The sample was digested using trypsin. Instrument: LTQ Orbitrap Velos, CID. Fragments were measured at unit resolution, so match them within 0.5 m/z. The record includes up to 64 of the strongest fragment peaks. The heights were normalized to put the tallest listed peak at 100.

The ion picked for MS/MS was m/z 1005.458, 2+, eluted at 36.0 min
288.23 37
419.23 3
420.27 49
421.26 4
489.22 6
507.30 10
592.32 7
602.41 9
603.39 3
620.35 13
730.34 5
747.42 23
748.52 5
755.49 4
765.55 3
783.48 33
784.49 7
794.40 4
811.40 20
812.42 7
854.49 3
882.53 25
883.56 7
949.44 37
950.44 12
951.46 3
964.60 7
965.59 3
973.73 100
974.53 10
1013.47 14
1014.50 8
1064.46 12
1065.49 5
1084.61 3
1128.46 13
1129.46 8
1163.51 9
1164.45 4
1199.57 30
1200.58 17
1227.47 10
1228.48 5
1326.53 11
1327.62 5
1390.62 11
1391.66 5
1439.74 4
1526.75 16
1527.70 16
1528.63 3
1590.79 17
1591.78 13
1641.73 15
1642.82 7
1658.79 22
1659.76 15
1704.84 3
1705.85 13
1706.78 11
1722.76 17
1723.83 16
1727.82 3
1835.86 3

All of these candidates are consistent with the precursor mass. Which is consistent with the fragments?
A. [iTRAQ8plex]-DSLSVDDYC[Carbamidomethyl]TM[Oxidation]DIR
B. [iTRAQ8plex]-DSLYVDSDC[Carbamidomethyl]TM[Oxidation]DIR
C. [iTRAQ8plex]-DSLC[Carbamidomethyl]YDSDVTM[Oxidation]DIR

Option B.

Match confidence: 0.99
Peaks accounted for: {"288.23": "y2", "420.27": "b1", "421.26": "b1 iso1", "489.22": "b2-H2O", "507.30": "b2", "592.32": "a3", "602.41": "b3-H2O", "620.35": "b3", "755.49": "a4", "765.55": "b4-H2O", "783.48": "b4", "784.49": "b4 iso1", "794.40": "y6-NH3", "811.40": "y6", "812.42": "y6 iso1", "854.49": "a5", "882.53": "b5", "883.56": "b5 iso1", "1013.47": "y8", "1014.50": "y8 iso1", "1084.61": "b7", "1128.46": "y9", "1129.46": "y9 iso1", "1199.57": "b8", "1200.58": "b8 iso1", "1227.47": "y10", "1228.48": "y10 iso1", "1390.62": "y11", "1391.66": "y11 iso1", "1590.79": "y13", "1591.78": "y13 iso1", "1704.84": "b12-H2O", "1722.76": "b12", "1723.83": "b12 iso1", "1835.86": "b13"}